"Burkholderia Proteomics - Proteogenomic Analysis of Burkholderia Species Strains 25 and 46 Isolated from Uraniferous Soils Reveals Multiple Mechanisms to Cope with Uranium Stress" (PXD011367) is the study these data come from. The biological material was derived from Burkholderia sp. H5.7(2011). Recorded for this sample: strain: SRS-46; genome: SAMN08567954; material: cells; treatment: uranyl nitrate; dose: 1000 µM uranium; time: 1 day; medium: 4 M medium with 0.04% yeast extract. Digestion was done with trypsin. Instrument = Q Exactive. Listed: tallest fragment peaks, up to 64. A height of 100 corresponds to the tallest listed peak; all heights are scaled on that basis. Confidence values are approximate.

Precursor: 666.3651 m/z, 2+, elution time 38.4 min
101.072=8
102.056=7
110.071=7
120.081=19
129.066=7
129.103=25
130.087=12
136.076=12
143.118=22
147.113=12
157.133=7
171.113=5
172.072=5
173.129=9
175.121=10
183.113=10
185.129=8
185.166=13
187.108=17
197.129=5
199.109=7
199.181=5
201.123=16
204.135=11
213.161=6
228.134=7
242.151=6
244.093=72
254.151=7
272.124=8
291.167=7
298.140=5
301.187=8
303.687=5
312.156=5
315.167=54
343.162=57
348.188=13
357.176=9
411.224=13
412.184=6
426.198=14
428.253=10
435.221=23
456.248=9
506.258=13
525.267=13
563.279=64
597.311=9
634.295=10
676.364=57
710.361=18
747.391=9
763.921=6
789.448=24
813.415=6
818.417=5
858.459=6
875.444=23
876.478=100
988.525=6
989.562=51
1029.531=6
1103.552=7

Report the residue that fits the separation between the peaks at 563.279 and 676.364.
The gap comes to 113.085. The residue that fits is leucine or isoleucine (L/I), residue mass 113.084.

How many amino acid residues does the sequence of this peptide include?
15 residues in total.

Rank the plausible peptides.
AGDVISIIGASGSGK, almost certain

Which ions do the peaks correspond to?
101.072 = a2; 129.066 = b2; 129.103 = y1-18; 130.087 = y1-17; 143.118 = int. IG-28; 147.113 = y1; 171.113 = int. IG; 173.129 = int. IS-28; 183.113 = int. IS-18; 185.166 = int. VI-28; 187.108 = y2-17; 201.123 = int. IS; 204.135 = y2; 213.161 = int. VI; 242.151 = int. IGA; 244.093 = b3; 272.124 = int. GDV; 291.167 = y3; 315.167 = a4; 343.162 = b4; 348.188 = y4; 428.253 = a5; 435.221 = y5; 456.248 = b5; 506.258 = y6; 525.267 = b6-18; 563.279 = y7; 676.364 = y8; 789.448 = y9; 876.478 = y10; 989.562 = y11

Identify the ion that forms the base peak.
The signal at m/z 876.478 corresponds to y10, namely the last 10 residues (SIIGASGSGK), charge 1+.

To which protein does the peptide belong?
Amino acid transporter (VL15_26075, A0A0J5WDS1, Burkholderia cepacia), residues 39 to 53 (not unique: other genes encoding it, 12).

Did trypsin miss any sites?
Zero missed sites.

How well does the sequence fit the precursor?
The error is +4.8 ppm, given a calculated m/z of 666.3619.